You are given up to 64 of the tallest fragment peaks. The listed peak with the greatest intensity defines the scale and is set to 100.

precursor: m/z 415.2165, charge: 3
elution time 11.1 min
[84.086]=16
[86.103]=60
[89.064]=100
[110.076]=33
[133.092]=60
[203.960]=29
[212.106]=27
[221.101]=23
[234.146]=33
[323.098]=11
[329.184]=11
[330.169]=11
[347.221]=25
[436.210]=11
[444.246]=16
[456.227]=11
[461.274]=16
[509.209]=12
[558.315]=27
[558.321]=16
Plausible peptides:
  ESLQNNPNLSK, probability 90%
PTMs: none | Calculated mass: 1242.6204 Da | Matched intensity: 17% | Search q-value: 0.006 | Protein's organism: Helicobacter pylori | Neutral mass: 1242.628 Da
Peak identities: 234.146 = y_2, 330.169 = b_3, 444.246 = y_4-NH3, 461.274 = y_4, 558.321 = y_5

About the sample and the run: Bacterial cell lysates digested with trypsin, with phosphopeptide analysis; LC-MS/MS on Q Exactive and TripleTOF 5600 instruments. The peptides come from proteins digested with trypsin.